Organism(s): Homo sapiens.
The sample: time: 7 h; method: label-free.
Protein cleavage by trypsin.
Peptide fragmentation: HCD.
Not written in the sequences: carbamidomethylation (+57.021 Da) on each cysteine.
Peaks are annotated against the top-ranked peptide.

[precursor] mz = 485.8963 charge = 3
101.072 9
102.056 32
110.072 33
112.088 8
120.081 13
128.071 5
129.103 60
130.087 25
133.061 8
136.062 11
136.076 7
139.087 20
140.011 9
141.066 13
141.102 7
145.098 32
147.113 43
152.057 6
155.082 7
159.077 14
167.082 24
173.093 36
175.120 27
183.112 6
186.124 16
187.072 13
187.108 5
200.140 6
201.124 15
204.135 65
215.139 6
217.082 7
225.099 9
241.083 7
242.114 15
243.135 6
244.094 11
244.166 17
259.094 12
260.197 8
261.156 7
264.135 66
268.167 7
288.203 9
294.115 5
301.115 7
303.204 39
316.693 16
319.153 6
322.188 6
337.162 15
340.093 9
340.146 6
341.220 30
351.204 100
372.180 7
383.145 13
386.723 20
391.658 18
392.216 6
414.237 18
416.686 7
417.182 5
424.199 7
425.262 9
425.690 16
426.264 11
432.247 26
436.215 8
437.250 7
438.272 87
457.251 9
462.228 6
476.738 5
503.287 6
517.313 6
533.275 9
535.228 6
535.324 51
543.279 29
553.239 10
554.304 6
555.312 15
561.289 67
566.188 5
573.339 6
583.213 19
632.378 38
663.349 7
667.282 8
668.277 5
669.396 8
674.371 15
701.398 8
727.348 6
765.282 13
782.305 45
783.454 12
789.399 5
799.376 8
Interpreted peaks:
147.113: y1
204.135: y2
303.204: y3
432.247: y4
561.289: y5
674.371: y6
789.399: y7
337.162: b3
424.199: b4
553.239: b5
667.282: b6
782.305: b7
391.658: b7 2+
129.103: y1-H2O
130.087: y1-NH3
186.124: y2-H2O
187.108: y2-NH3
414.237: y4-H2O
543.279: y5-H2O
319.153: b3-H2O
535.228: b5-H2O
765.282: b7-NH3
383.145: b7-NH3 2+
372.180: int LEE
101.072: imm(Q)
102.056: imm(E)
110.072: imm(H)
Best candidate: AQHSENDLEEVGK
Posterior probability: 0.99
PTMs: none
Molecular formula: C59H94N18O25
Theoretical neutral mass: 1454.6638 Da
Bonds covered: 10 of 12
From protein: HEAT repeat-containing protein 1 (HEATR1, Q9H583)
Protein positions: 1879-1891
Precursor neutral mass: 1454.667 Da
Stretches of unproven order: A1-H3